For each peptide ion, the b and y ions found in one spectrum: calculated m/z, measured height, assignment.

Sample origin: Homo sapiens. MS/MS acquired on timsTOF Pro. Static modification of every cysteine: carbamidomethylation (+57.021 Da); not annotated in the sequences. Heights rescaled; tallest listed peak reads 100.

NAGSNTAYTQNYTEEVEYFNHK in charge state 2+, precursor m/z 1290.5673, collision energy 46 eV
545.231	100	b6
779.332	24	b8
1008.438	21	b10
1065.500	24	y8
1572.697	18	y12

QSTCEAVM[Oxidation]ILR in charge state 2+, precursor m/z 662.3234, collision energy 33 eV
216.098	21	b2
288.203	25	y2
317.146	22	b3
401.287	32	y3
548.323	41	y4
647.391	42	y5
677.256	23	b6
718.428	100	y6
847.471	46	y7
1007.501	16	y8
1036.444	22	b9
1108.549	11	y9

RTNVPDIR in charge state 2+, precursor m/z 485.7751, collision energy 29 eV
288.203	99	y2
372.199	20	b3
403.230	9	y3
471.267	14	b4
500.283	23	y4
568.320	4	b5
599.351	8	y5
683.347	100	b6
713.394	5	y6
796.431	5	b7
814.442	11	y7

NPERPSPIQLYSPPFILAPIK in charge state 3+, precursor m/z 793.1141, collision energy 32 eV
341.146	67	b3
357.250	26	y3
428.287	86	y4
449.792	78	y8^2+
498.318	100	y9^2+
510.267	74	b9^2+
566.809	66	b10^2+
648.341	75	b11^2+
654.455	40	y6
681.331	31	b6
691.857	67	b12^2+
740.383	13	b13^2+
891.468	29	b8
898.576	25	y8
995.629	52	y9
1019.098	52	y18^2+
1019.527	28	b9
1082.661	13	y10
1132.611	53	b10
1295.674	13	b11

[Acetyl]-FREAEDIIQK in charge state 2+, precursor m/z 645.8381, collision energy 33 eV
275.171	59	y2
388.255	100	y3
546.267	34	b4
616.366	36	y5
675.310	41	b5
745.409	17	y6
790.337	29	b6
903.421	35	b7
1016.505	43	b8

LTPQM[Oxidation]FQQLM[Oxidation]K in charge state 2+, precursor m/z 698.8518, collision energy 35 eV
215.139	66	b2
294.148	48	y2
407.232	100	y3
535.291	65	y4
587.286	12	b5
663.349	52	y5
810.418	36	y6
957.453	89	y7
990.471	14	b8
1085.512	58	y8
1182.565	28	y9